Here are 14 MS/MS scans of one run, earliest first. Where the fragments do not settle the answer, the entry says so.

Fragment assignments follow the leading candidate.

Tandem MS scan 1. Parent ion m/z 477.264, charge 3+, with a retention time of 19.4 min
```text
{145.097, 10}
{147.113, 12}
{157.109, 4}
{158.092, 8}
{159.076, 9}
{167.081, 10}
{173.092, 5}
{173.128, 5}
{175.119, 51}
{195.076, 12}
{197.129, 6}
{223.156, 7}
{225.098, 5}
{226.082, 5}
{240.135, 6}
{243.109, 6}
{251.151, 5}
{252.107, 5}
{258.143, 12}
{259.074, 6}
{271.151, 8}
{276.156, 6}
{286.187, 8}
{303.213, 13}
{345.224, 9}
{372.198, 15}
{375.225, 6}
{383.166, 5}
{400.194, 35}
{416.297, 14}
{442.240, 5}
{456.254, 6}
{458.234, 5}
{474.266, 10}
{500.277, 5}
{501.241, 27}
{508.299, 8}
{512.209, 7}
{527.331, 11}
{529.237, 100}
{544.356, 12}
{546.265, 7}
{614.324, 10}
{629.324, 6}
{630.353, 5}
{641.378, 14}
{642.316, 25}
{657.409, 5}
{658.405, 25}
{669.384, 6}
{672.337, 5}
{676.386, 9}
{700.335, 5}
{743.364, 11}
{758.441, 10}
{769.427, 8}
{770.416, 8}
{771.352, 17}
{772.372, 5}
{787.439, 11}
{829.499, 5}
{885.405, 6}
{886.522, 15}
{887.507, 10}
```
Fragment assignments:
- y1, 147.11
- y6, 657.41
- y7, 758.44
- y8, 829.50
- y9, 886.52
- b2, 159.08
- b3, 258.14
- b8, 672.34
- b3-H2O, 240.14
First choice: SAVTGQGATSRPLGK (leaning)

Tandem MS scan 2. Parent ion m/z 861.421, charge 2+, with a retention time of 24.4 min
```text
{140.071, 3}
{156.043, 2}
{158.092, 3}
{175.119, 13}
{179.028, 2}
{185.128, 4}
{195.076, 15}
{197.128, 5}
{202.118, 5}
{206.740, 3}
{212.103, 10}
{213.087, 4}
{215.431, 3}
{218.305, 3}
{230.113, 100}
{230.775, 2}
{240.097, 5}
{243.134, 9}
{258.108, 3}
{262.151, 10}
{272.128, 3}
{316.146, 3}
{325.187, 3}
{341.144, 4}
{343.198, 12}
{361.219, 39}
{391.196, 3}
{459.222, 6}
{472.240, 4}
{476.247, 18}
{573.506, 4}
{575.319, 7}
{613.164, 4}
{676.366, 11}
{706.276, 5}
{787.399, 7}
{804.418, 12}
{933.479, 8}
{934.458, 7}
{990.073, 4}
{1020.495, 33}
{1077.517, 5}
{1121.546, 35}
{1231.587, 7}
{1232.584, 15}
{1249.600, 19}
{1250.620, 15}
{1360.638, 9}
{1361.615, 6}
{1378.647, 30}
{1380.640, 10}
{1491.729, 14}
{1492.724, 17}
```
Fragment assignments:
- y1, 175.12
- y2, 262.15
- y3, 361.22
- y4, 476.25
- y5, 575.32
- y6, 676.37
- y7, 804.42
- y9, 1020.50
- y10, 1121.55
- y11, 1249.60
- y12, 1378.65
- y13, 1491.73
- b2, 230.11
- b3, 343.20
- b4, 472.24
- y1-NH3, 158.09
- y4-NH3, 459.22
- y7-NH3, 787.40
- y11-H2O, 1231.59
- y11-NH3, 1232.58
- y12-NH3, 1361.62
- b2-H2O, 212.10
- b2-NH3, 213.09
- b3-H2O, 325.19
- a2, 202.12
- internal-EQ-H2O, 240.10
- internal-IE, 243.13
- internal-EQ, 258.11
- y13 13C, 1492.72
First choice: TQIEQTSEQTVDVSR selected as M+1 (confident)
Organism: Madurella mycetomatis | Stretches of unproven order: T1-Q2, S7-E8

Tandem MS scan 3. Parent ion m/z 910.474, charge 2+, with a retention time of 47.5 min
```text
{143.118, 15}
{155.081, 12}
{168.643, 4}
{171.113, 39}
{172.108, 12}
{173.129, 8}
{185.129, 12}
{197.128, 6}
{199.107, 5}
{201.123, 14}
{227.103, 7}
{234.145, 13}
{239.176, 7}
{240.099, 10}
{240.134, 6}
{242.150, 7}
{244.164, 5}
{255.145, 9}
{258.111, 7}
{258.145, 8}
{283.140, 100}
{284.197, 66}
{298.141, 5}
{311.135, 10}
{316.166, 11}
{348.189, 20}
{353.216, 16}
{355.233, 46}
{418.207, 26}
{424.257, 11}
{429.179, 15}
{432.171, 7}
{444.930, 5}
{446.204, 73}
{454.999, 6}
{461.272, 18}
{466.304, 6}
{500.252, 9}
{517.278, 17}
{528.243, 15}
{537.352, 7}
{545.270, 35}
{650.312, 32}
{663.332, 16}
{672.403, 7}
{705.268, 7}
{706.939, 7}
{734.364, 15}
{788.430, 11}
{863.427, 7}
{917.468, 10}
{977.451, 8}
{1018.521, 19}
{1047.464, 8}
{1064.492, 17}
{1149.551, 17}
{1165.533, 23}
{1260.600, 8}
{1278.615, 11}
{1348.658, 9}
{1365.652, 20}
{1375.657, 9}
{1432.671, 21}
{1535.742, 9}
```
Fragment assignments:
- y2, 234.15
- y3, 348.19
- y4, 461.27
- y6, 663.33
- y7, 734.36
- y9, 977.45
- y10, 1064.49
- y11, 1165.53
- y12, 1278.62
- y13, 1365.65
- y15, 1535.74
- b2, 171.11
- b3, 284.20
- b4, 355.23
- y10-NH3, 1047.46
- y12-H2O, 1260.60
- a2, 143.12
- internal-AVS-H2O, 240.13
- internal-AVS, 258.15
- internal-TSNE, 432.17
First choice: AVIAVSLTSNEASDLNSK selected as M+1 (confident)
Organism: Madurella mycetomatis | Stretches of unproven order: A1-V2, N10-E11, S13-D14, S17-K18

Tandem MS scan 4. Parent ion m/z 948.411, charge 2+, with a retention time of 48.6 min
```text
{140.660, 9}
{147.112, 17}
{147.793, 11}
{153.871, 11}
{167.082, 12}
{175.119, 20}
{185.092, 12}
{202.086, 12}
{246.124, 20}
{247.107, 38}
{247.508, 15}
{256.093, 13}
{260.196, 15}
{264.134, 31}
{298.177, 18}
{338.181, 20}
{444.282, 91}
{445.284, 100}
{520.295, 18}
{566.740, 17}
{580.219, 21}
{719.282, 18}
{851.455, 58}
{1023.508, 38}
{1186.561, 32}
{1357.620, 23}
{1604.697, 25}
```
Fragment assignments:
- y1, 175.12
- y2, 338.18
- y7, 851.46
- y9, 1023.51
- y10, 1186.56
- y12, 1357.62
- y14, 1604.70
- a2, 264.13
First choice: QYSC[+57.0215]GNYGDASELLYR (fairly confident)
Organism: Madurella mycetomatis | Cleavage: one end was not made by the enzyme | Stretches of unproven order: Q1-Y2, S3-C4, G5-N6, G8-D9, A10-L14

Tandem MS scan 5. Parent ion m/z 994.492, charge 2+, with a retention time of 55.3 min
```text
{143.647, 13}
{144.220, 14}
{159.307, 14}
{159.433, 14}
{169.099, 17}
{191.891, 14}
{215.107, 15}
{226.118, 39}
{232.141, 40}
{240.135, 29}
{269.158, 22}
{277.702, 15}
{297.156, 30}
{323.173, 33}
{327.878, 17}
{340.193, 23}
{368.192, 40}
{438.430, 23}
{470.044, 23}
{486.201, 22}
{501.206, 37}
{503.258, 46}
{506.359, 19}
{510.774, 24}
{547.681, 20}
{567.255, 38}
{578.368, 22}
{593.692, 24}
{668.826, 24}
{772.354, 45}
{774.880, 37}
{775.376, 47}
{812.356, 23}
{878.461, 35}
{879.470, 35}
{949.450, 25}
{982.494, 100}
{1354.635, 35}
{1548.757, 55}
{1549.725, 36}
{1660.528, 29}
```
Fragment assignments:
- y2, 232.14
- y5, 503.26
- y8, 772.35
- y10, 982.49
- y13, 1354.64
- y15, 1548.76
- y15^2, 774.88
- b3, 226.12
- b4, 297.16
- b5, 368.19
- y13-H2O^2, 668.83
- internal-PA, 169.10
- internal-PAA, 240.14
- internal-APPG, 323.17
- internal-PPGWE, 567.26
- y15^2 13C, 775.38
First choice: AGPAAAPPGWEPLPGDVGDGR selected as M+1 (fairly confident)
Organism: Madurella mycetomatis | Stretches of unproven order: A1-P3, G9-E11, P12-L13, P14-D16, V17-D19, G20-R21

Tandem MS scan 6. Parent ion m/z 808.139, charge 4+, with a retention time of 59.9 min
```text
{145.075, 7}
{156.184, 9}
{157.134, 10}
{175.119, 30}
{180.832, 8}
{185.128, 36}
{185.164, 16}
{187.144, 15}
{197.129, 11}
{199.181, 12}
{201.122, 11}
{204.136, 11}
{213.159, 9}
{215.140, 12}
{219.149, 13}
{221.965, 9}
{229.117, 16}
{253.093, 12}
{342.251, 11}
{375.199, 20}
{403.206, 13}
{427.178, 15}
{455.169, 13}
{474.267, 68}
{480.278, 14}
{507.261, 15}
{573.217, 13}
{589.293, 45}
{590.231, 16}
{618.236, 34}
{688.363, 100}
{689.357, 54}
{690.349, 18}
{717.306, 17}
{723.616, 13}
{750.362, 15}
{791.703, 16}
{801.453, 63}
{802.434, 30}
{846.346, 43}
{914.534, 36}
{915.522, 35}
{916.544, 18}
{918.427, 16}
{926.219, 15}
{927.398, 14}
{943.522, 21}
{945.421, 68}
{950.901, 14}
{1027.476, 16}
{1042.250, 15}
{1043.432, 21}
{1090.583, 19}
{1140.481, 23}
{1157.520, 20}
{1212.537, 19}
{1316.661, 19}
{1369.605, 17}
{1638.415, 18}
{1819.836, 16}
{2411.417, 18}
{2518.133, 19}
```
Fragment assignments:
- y1, 175.12
- y3, 375.20
- y4, 474.27
- y5, 589.29
- y6, 688.36
- y7, 801.45
- y8, 914.53
- b4, 455.17
- b5, 618.24
- b6, 717.31
- b7, 846.35
- b8, 945.42
- b25^3, 918.43
- b8-H2O, 927.40
- a4, 427.18
- internal-IV-CO, 185.16
- internal-VP, 197.13
- internal-VE-CO, 201.12
- internal-IV, 213.16
- internal-VE, 229.12
- internal-DH, 253.09
First choice: MADHYVEVPGGTNNHNYANVELIVDVAER selected as M+3 (doubtful); MADHYVEVPGGTNN[+0.9840]HNYANVELIVDVAER selected as M+2 (doubtful); MADHYVEVPGGTN[+0.9840]NHNYANVELIVDVAER selected as M+2 (doubtful); MADHYVEVPGGTNNHN[+0.9840]YANVELIVDVAER selected as M+2 (doubtful)
Organism: Madurella mycetomatis

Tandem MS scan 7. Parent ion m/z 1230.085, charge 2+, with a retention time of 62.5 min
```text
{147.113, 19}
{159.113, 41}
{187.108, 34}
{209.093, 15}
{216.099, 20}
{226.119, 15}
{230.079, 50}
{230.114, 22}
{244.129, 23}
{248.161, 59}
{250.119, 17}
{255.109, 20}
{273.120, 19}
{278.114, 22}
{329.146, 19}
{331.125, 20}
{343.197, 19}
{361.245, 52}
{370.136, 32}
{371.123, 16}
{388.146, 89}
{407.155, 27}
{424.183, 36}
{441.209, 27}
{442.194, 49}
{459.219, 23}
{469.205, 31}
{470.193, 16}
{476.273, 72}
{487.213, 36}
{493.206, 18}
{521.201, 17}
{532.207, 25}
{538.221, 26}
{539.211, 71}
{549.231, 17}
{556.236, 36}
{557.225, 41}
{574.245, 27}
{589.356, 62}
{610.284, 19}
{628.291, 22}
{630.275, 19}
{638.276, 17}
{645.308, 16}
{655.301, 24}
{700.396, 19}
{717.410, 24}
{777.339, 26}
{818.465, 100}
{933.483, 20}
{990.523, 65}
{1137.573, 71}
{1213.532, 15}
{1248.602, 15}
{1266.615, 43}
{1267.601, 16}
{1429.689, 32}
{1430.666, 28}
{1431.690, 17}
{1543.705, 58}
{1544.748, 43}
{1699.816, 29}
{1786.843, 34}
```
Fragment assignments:
- y1, 147.11
- y2, 248.16
- y3, 361.25
- y4, 476.27
- y5, 589.36
- y6, 717.41
- y7, 818.47
- y8, 933.48
- y9, 990.52
- y10, 1137.57
- y11, 1266.62
- y12, 1429.69
- y13, 1543.71
- y15, 1699.82
- y16, 1786.84
- b2, 187.11
- b3, 244.13
- b5, 459.22
- b6, 574.25
- y6-NH3, 700.40
- y11-H2O, 1248.60
- b3-H2O, 226.12
- b5-H2O, 441.21
- b5-NH3, 442.19
- b6-H2O, 556.24
- b6-NH3, 557.23
- b7-H2O, 655.30
- a2, 159.11
- internal-TN, 216.10
- internal-ND, 230.08
- internal-TQ, 230.11
- internal-NY-CO, 250.12
- internal-GTN-H2O, 255.11
- internal-GTN, 273.12
- internal-NY, 278.11
- internal-NDV, 329.15
- internal-TND, 331.13
- internal-TQL, 343.20
- internal-GTND, 388.15
- internal-NYE, 407.16
First choice: SVGTNDVSGVNYEFGDTQLDLTK (confident)
Organism: Madurella mycetomatis | Cleavage: one end was not made by the enzyme | Stretches of unproven order: S1-V2, T4-N5, G9-V10

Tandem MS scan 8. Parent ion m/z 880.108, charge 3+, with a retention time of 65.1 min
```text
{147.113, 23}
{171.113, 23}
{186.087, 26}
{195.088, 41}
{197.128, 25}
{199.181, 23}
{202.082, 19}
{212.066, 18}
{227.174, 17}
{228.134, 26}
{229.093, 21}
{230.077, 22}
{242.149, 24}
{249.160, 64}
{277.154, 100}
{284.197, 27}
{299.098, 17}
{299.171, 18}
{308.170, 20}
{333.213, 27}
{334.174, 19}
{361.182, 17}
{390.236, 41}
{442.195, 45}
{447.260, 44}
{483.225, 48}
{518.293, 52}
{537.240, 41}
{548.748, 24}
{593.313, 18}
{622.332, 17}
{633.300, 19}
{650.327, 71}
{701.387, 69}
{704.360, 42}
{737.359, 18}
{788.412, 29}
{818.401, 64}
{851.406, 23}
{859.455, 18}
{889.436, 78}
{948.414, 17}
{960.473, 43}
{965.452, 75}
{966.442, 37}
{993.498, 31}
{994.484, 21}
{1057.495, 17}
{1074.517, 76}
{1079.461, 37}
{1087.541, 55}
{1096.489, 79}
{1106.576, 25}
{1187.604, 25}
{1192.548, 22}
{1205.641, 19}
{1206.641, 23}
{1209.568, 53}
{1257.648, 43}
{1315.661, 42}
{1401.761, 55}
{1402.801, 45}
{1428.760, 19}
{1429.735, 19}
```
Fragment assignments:
- y1, 147.11
- y3, 333.21
- y4, 447.26
- y5, 518.29
- y7, 704.36
- y8, 818.40
- y9, 889.44
- y10, 960.47
- y11, 1074.52
- y12, 1187.60
- y14, 1315.66
- y15, 1428.76
- b2, 195.09
- b3, 308.17
- b5, 537.24
- b6, 650.33
- b7, 737.36
- b8, 851.41
- b9, 965.45
- b9^2, 483.23
- b10, 1096.49
- b10^2, 548.75
- b11, 1209.57
- y11-NH3, 1057.50
- b6-NH3, 633.30
- b9-NH3, 948.41
- b10-NH3, 1079.46
- b11-NH3, 1192.55
- a6, 622.33
- internal-IG, 171.11
- internal-NA, 186.09
- internal-LI-CO, 199.18
- internal-SN, 202.08
- internal-LI, 227.17
- internal-NI, 228.13
- internal-NN, 229.09
- internal-DN, 230.08
- internal-IGA, 242.15
- internal-LIG, 284.20
- internal-AIN, 299.17
First choice: GHLDNISNNMLIGAINAANGEANSVK selected as M+1 (confident)
Organism: Madurella mycetomatis | Stretches of unproven order: G1-H2, D4-N5, G13-A14, G20-E21, S24-V25

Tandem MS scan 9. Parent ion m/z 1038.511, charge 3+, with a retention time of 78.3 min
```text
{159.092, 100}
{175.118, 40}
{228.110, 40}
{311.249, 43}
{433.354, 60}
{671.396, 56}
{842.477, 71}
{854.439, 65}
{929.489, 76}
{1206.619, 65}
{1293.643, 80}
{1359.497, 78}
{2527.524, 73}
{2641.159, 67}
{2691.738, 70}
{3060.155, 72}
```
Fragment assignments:
- y1, 175.12
- y8, 842.48
- y9, 929.49
- y12, 1206.62
- y13, 1293.64
- b7-H2O, 854.44
- immonium W, 159.09
First choice: WLVTEKDIVC[+57.0215]GLGTDMSGGYSPSVLEAAR selected as M+2 (tentative)

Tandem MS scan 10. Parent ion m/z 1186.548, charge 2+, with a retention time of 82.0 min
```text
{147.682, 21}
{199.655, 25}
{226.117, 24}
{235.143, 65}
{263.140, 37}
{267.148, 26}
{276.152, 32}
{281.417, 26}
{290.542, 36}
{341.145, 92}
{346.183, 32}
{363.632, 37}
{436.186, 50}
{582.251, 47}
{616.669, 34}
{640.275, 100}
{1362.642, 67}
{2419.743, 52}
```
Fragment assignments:
- y2, 276.15
- y3, 436.19
- y5, 640.28
- y11, 1362.64
- b2, 263.14
- a2, 235.14
- internal-PGA, 226.12
- internal-PGAD, 341.15
First choice: YVFPGADASTPLSYYVGFC[+57.0215]EK selected as M+1 (fairly confident)
Organism: Madurella mycetomatis | Stretches of unproven order: Y1-V2, F3-T10, P11-V16, G17-F18, E20-K21

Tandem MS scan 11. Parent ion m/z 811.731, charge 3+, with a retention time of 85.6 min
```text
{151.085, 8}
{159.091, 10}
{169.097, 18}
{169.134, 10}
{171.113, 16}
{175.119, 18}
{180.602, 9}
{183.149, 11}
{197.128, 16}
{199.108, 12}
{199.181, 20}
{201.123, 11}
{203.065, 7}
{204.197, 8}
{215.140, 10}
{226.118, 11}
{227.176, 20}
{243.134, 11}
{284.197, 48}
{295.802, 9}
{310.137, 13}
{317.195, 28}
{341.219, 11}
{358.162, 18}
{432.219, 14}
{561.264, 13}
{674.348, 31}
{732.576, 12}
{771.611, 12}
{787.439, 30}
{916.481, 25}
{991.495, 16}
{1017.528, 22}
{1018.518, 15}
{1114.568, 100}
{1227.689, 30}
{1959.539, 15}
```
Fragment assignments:
- y1, 175.12
- y3, 317.20
- y4, 432.22
- y5, 561.26
- y6, 674.35
- y7, 787.44
- y8, 916.48
- y9, 1017.53
- y10, 1114.57
- b2, 203.07
- internal-PA, 169.10
- internal-PT-CO, 171.11
- internal-IT-H2O, 197.13
- internal-PT, 199.11
- internal-II-CO, 199.18
- internal-IT, 215.14
- internal-AGP, 226.12
- internal-II, 227.18
- internal-EI, 243.13
- internal-IED, 358.16
First choice: SDITC[+57.0215]FNAGPAALPTEIIEDAAR selected as M+1 (fairly confident)
Organism: Madurella mycetomatis | Stretches of unproven order: S1-D2, I3-L13

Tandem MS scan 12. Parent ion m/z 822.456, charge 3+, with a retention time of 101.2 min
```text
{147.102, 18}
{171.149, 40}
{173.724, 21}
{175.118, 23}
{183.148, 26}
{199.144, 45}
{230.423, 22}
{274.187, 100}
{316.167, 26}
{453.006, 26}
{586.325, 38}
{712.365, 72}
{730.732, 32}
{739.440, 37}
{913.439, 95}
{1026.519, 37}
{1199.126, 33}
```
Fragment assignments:
- y1, 175.12
- y2, 274.19
- y6, 712.37
- y8, 913.44
- y9, 1026.52
- b2, 199.14
- b8, 739.44
- a2, 171.15
- internal-PIFVE, 586.33
First choice: VVIEAGAVPIFVELLNSPEPDVR selected as M+2 (fairly confident)
Organism: Madurella mycetomatis | Stretches of unproven order: I3-V8, P9-L14, N16-S17, P18-D21

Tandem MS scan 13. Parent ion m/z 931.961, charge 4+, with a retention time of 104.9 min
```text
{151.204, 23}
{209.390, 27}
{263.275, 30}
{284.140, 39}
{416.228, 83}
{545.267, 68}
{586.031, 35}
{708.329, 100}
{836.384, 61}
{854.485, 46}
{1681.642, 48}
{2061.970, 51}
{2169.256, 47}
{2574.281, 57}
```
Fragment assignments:
- y4, 416.23
- y5, 545.27
- y6, 708.33
- y7, 836.38
- b23, 2574.28
- internal-PW, 284.14
First choice: NLPWSTSNDDLVELFSTIGKVEQAEIQYEPSGR selected as M+2 (tentative)

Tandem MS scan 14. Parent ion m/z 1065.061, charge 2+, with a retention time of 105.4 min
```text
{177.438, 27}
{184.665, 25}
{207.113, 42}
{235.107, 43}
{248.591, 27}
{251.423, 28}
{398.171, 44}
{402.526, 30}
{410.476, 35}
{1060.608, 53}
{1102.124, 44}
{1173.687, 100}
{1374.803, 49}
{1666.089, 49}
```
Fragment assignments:
- y9, 1060.61
- y10, 1173.69
- b2, 235.11
- b3, 398.17
- a2, 207.11
First choice: AYYLEDSIITQTVTELLR selected as M+1 (tentative)

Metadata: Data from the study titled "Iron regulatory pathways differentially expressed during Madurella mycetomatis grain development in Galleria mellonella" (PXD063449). The sample was taken from Madurella mycetomatis. Sample conditions: strain: MM55; material: mycelia; treatment: iron limitation; time: 7 days; medium: iron-deplete yeast nitrogen base with glucose and glutamine, pH 6.5; extract: SDS lysate, FASP tryptic digest. The digestion used trypsin. Measured on Q Exactive (HCD).